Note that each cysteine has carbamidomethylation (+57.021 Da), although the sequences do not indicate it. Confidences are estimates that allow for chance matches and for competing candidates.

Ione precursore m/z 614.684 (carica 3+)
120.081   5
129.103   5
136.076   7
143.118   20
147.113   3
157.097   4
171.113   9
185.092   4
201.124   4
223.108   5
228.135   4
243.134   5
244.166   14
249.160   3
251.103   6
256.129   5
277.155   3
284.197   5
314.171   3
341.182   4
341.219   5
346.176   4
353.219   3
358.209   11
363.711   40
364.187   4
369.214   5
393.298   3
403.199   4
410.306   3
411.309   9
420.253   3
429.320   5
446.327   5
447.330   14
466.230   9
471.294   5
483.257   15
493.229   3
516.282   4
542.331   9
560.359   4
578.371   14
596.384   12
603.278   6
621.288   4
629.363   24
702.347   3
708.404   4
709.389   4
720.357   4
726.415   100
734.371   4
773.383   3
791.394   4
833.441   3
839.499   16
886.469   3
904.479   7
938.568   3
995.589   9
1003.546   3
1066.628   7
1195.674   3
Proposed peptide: GLISYLEAGVLPSALNPK
Conf.: confident
Not ruled out: none
Intensity explained: 78%
Organism: Homo sapiens
Measured neutral mass: 1841.030 Da
Residues the ladder does not order: G1-L2, S4-L6
Annotated peaks: 147.113 y1, 244.166 y2, 358.209 y3, 471.294 y4, 542.331 y5, 629.363 y6, 726.415 y7, 363.711 y7++, 839.499 y8, 420.253 y8++, 938.568 y9, 995.589 y10, 1066.628 y11, 1195.674 y12, 171.113 b2, 284.197 b3, 904.479 b9, 1003.546 b10, 129.103 y1-H2O, 341.182 y3-NH3, 708.404 y7-H2O, 709.389 y7-NH3, 353.219 b4-H2O, 516.282 b5-H2O, 886.469 b9-H2O, 143.118 a2, 157.097 int(GV), 185.092 int(PS), 201.124 int(IS), 223.108 int(SY-CO), 228.135 int(LN), 243.134 int(LE), 249.160 int(YL-CO), 251.103 int(SY), 256.129 int(PSA), 277.155 int(YL), 314.171 int(LEA), 341.219 int(AGVL), 346.176 int(ISY-H2O), 364.187 int(ISY), 369.214 int(LPSA), 483.257 int(PSALN), 493.229 int(SYLE), 136.076 immonium Y

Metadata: The sample under study is from Homo sapiens. Recorded for this sample: material: bladder tissue; method: LC-MS/MS, Q Exactive HF. Digestion was done with trypsin. Fragmentation technique: HCD.